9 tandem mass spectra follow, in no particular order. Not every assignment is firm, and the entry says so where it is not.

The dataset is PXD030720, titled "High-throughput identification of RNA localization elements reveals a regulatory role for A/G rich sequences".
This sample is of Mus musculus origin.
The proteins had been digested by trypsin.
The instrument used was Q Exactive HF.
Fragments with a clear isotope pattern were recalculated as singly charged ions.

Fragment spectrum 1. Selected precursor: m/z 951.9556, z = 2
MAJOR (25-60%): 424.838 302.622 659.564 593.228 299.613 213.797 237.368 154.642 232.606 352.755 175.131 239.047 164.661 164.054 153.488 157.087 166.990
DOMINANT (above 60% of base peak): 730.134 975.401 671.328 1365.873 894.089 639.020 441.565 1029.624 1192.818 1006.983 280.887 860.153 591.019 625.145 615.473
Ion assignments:
671.328,b6
Potential peptides:
#1 LDKENAIDRADEAEADK, probability 0.60
Precursor neutral mass: 1901.897 Da

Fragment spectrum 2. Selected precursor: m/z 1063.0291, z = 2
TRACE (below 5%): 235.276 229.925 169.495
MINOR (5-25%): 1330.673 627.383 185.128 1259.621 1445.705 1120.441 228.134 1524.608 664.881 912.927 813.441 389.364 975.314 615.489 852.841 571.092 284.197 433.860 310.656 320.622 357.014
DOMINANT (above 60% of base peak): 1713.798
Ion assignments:
185.128,b2
228.134,int(VQ)
284.197,b3
627.383,y5
813.441,y7
912.927,y18-NH3 2+
1259.621,y12
1330.673,y13
1445.705,y14
1713.798,y17
Potential peptides:
#1 ALVQPNGDAGSNTSGEPLLER, probability 0.90
Modified residues: none
Molecular formula: C88H145N27O34
Calculated mass: 2124.0447 Da
Organism: Mus musculus
Precursor neutral mass: 2124.044 Da
Order taken from the database: A1-L2, P5-G7, G10-S14, G15-E16, P17-R21

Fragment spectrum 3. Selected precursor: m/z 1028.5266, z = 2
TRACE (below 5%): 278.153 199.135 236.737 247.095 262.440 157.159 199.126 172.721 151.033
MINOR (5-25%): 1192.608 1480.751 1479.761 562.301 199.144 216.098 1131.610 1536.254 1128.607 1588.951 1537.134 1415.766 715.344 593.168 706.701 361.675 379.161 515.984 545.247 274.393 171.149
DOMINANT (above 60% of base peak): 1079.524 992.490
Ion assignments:
171.149,a2
199.144,b2
216.098,int(SQ)
278.153,y2
379.161,int(SQY)
562.301,y5
992.490,y9
1079.524,y10
1128.607,y11-CH4SO
1192.608,y11
1415.766,y14-CH4SO
1479.761,y14
Potential peptides:
#1 VVSQYSSLLSPM[+15.9949]SVNAVMK, probability 0.90
Modified residues: oxidation on M12
Molecular formula: C89H150N22O29S2
Calculated mass: 2055.0380 Da
Organism: Mus musculus
Precursor neutral mass: 2055.039 Da
Order taken from the database: S3-Y5, S6-L8, P11-V14, N15-V17, M18-K19

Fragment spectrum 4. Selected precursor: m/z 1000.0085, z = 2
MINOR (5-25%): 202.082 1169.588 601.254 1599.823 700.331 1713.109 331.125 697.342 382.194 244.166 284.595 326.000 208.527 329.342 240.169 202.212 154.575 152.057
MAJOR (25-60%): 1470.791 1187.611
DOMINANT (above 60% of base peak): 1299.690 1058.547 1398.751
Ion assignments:
202.082,b2
244.166,y2
331.125,b3
601.254,b6
700.331,b7
1058.547,y11
1169.588,y12-NH3
1299.690,y13
1398.751,y14
Potential peptides:
#1 NSEAQAVIQGALNASEATPK, probability 0.90
Modified residues: none
Molecular formula: C83H139N25O32
Calculated mass: 1998.0018 Da
Organism: Mus musculus
Precursor neutral mass: 1998.002 Da
Order taken from the database: N1-S2, A4-A6, I8-Q9, G10-T18, P19-K20

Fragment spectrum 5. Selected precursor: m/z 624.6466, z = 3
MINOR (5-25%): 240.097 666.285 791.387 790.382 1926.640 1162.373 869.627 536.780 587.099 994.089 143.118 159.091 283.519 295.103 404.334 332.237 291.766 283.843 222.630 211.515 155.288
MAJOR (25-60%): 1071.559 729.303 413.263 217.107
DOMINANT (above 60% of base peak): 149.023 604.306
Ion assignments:
159.091,Imm-W
240.097,b3-H2O
604.306,y5
790.382,y6
1071.559,y9
Potential peptides:
#1 [+42.0106]-ASGGSGGVSVPALWSEVNR, probability 0.60
Precursor neutral mass: 1870.918 Da

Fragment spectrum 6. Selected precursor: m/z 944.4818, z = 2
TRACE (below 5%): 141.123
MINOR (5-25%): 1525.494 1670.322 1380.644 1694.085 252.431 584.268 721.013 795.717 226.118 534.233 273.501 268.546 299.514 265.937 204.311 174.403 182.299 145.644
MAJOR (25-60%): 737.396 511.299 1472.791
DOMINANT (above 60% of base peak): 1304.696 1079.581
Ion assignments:
226.118,int(PQ)
511.299,y5
584.268,b6
1079.581,y11
1304.696,y13
1472.791,y15
Potential peptides:
#1 ASQEPAPQPGTDVVPAAPR, probability 0.60
Precursor neutral mass: 1886.949 Da

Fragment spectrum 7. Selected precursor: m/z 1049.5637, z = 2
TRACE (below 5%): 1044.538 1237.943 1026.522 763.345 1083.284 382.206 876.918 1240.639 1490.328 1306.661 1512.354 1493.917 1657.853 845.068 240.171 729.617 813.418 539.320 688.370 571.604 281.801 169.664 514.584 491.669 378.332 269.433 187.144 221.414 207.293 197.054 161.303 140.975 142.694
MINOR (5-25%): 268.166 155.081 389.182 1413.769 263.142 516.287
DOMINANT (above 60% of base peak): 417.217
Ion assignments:
155.081,b2
389.182,b4
763.345,b7
Potential peptides:
#1 GPYARAM[+15.9949]LGM[+15.9949]KLSLPYGLK, probability 0.60
Precursor neutral mass: 2097.113 Da

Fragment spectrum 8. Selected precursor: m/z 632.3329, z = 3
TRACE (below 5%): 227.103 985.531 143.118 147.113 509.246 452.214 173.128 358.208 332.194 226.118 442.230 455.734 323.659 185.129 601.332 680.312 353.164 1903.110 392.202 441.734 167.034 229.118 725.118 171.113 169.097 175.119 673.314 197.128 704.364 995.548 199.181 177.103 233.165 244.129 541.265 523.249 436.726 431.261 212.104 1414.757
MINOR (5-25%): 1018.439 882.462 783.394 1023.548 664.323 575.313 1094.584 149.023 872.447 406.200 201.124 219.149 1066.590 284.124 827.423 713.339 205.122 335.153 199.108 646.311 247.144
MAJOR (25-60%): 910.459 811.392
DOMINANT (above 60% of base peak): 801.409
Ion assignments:
143.118,int(VA-CO)
147.113,y1
169.097,int(AP)
171.113,int(VA)
185.129,int(LA)
199.108,int(PE-CO)
219.149,int(FV-CO)
227.103,int(PE)
244.129,y2-NH3
247.144,int(FV)
284.124,int(PEG)
323.659,b5-H2O 2+
332.194,y3
392.202,y8-H2O 2+
406.200,b6 2+
431.261,y4
436.726,y9 2+
455.734,b7 2+
541.265,int(PEGSVA)
575.313,y6
646.311,b5-H2O
664.323,b5
704.364,y7
783.394,y8-H2O
801.409,y8
811.392,b6
872.447,y9
882.462,a7
910.459,b7
985.531,y10
995.548,a8
1023.548,b8
1066.590,y11-H2O
1094.584,b9
Potential peptides:
#1 RFMQTFVLAPEGSVANK, probability 0.99
Modified residues: none
Molecular formula: C85H135N23O24S
Calculated mass: 1893.9771 Da
Organism: Mus musculus
Precursor neutral mass: 1893.977 Da
Order taken from the database: R1-T5, G12-S13, A15-N16

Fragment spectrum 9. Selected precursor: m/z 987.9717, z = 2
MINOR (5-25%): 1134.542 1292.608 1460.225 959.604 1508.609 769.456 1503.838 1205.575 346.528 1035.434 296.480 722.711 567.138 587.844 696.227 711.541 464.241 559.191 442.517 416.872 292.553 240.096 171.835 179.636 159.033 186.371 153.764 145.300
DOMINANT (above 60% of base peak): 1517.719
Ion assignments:
1134.542,y13
1205.575,y14
1292.608,y15
1517.719,y17
Potential peptides:
#1 LSEQPQSAASGSSAAGPSQSK, probability 0.60
Precursor neutral mass: 1973.929 Da